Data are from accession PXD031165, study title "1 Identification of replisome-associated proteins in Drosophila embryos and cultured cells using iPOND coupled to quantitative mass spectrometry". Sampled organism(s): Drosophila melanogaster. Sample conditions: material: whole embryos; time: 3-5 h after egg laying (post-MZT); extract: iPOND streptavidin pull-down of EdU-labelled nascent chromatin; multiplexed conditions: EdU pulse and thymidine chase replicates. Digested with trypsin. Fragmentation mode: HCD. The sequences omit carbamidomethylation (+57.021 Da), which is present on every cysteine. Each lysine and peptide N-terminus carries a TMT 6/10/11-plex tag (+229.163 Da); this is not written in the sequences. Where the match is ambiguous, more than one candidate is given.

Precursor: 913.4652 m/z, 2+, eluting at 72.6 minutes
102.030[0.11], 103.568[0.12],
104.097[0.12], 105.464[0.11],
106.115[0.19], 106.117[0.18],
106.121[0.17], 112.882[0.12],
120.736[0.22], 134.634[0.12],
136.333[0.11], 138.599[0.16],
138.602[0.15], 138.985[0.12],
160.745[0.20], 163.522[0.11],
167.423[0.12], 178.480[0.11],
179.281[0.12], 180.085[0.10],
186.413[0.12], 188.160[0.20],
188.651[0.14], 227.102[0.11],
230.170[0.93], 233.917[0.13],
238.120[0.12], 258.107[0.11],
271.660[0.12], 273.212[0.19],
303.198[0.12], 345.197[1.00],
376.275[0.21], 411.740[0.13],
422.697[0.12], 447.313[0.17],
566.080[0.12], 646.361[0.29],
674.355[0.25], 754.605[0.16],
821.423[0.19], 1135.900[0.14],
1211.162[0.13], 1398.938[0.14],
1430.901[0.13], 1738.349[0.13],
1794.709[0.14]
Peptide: DLSEFADEDQAK
Chance of being right: 0.90
Calculated monoisotopic mass: 1824.9147 Da
Error: +0.6 ppm
Bonds covered: 5 of 11
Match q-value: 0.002
Protein: N-terminal amino-acid N(alpha)-acetyltransferase NatA (vnc, Q9VT75)
Residues: 152-163
Precursor neutral mass: 1824.916 Da
Order taken from the database: L2-E4, A6-Q10
Assignments: 230.170: whole tag | 345.197: b(1) | 376.275: y(1) | 447.313: y(2) | 646.361: a(4) | 674.355: b(4) | 821.423: b(5)